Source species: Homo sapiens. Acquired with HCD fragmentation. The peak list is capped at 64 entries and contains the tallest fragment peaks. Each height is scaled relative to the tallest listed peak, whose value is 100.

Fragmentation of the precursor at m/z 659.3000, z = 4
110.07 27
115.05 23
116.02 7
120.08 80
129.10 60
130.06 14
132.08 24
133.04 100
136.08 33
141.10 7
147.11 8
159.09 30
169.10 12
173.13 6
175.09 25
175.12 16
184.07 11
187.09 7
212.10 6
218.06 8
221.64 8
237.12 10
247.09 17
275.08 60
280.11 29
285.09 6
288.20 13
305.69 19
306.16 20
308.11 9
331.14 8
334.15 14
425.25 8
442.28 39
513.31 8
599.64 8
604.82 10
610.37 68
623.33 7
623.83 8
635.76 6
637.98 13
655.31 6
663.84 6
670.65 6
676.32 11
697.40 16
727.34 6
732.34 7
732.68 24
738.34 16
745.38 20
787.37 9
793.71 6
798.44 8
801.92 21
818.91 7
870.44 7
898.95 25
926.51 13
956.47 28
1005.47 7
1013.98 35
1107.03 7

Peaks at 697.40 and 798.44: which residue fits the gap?
gap=101.04; residue=threonine (T); residue mass=101.05

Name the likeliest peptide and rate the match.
{"GGC[Carbamidomethyl]FWDN[Deamidated]GHLYREDQTSPAPGLR": "confident, 99%"}

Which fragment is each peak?
- 110.07: Imm-H
- 115.05: b(2)
- 120.08: Imm-F
- 133.04: Imm-C(cam)
- 136.08: Imm-Y
- 141.10: int(PA-CO)
- 159.09: Imm-W
- 169.10: int(PA)
- 175.12: y(1)
- 218.06: int(GC[Carbamidomethyl])
- 221.64: y(4)++
- 247.09: a(3)
- 275.08: b(3)
- 280.11: int(C[Carbamidomethyl]F-CO)
- 288.20: y(2)
- 305.69: y(6)++
- 306.16: int(FW-CO)
- 308.11: int(C[Carbamidomethyl]F)
- 334.15: int(FW)
- 425.25: y(4)-NH3
- 442.28: y(4)
- 513.31: y(5)
- 599.64: y(16)+++
- 610.37: y(6)
- 637.98: y(17)+++
- 663.84: y(12)++
- 676.32: y(18)+++
- 697.40: y(7)
- 738.34: y(19)+++
- 745.38: y(13)++
- 787.37: y(20)+++
- 798.44: y(8)
- 801.92: y(14)++
- 870.44: y(15)++
- 898.95: y(16)++
- 926.51: y(9)
- 956.47: y(17)++
- 1005.47: y(18)-NH3++
- 1013.98: y(18)++
- 1107.03: y(19)++

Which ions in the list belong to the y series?
y1, y2, y4, y5, y6, y7, y8, y9, y12, y13, y14, y15, y16, y17, y18, y19 and y20.